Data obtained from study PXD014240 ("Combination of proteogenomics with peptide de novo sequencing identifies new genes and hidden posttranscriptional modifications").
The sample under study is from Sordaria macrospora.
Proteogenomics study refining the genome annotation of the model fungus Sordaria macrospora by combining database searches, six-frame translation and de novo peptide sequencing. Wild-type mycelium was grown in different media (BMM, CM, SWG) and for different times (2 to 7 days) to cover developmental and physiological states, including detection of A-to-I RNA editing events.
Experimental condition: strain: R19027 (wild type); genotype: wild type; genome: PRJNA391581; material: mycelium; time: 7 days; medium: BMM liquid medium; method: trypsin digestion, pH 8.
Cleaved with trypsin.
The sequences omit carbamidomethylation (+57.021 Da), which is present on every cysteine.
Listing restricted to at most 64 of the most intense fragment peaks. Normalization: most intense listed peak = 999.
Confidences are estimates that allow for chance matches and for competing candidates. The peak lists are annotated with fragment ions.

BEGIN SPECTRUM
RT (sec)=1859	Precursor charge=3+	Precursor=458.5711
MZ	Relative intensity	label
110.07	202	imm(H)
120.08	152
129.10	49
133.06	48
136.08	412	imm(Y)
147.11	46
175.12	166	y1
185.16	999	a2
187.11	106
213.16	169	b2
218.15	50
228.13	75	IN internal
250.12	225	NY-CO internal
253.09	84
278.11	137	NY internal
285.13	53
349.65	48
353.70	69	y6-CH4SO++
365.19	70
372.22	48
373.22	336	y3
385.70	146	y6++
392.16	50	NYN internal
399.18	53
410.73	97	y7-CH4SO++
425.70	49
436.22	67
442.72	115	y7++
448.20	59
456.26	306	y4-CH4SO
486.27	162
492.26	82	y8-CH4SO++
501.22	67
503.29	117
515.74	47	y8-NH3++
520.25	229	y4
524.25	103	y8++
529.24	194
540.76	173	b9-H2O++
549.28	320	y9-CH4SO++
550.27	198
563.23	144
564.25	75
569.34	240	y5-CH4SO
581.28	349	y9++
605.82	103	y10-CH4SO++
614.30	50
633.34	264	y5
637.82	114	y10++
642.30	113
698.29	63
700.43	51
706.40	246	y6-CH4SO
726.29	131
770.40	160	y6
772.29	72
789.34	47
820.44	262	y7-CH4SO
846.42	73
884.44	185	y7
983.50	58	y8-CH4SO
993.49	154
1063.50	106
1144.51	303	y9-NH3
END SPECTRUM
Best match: VINYNHLM[+15.9949]PTR, 0.99
Modifications: oxidation on M8; Calculated monoisotopic mass: 1372.6922 Da; Precursor error: -0.5 ppm; Explained intensity: 71%; Backbone bonds with an ion: 9 of 10; From protein: 60S ribosomal protein L27 (SMACR_02509, A0A8S8ZN93); Position in protein: 73-83; Neutral mass: 1372.691 Da; Stretches of unproven order: P9-T10
Likely co-fragmented peptide: YFHDYVNAM[+15.9949]AK, 3+, precursor 458.88. Ions: 147.11 -> y1, 218.15 -> y2, 365.19 -> y3, 436.22 -> y4, 448.20 -> b3, 550.27 -> y5, 563.23 -> b4, 726.29 -> b5